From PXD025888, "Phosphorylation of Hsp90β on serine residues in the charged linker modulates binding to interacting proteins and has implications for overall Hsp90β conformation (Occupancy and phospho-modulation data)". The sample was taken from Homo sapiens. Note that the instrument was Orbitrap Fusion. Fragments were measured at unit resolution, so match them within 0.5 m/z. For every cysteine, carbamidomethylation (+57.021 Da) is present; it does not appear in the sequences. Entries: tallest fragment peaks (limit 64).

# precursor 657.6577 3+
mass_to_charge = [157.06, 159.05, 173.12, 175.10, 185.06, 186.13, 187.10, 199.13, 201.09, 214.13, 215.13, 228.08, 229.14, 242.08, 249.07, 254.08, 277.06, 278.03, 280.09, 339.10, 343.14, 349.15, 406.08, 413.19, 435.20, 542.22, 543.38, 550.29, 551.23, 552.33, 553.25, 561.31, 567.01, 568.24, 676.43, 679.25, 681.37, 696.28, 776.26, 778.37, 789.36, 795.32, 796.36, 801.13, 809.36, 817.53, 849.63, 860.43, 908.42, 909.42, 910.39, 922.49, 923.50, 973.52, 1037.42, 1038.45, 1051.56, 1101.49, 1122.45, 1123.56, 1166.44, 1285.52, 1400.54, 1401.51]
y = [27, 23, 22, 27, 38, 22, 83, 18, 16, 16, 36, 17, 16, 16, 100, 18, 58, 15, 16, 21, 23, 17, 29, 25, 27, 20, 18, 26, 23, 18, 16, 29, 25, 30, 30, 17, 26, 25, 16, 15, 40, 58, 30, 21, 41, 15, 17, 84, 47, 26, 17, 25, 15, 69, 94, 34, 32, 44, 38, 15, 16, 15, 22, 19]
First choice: ADSPSIDYAELLQHFEK(+8), probability 99%
Modifications: a heavy SILAC label on K17 | Calculated mass: 1969.9513 Da | Cleavages seen: 11 of 16 | Protein match: Protein VAC14 homolog (VAC14, Q08AM6) | Measured neutral mass: 1969.951 Da | Order not fixed by the main ion series: A1-D2, S5-I6, H14-K17
Peak identities: 187.10 = b2, 809.36 = y6, 1122.45 = y9, 1051.56 = y8, 568.24 = y4, 550.29 = y4-H2O, 922.49 = y7, 413.19 = y3-H2O, 696.28 = y5, 343.14 = a4, 159.05 = a2, 1400.54 = y11, 801.13 = y13++, 1401.51 = y11 isotope, 849.63 = y14++, 679.25 = y5-NH3, 1285.52 = y10, 923.50 = y7 isotope, 1123.56 = y9 isotope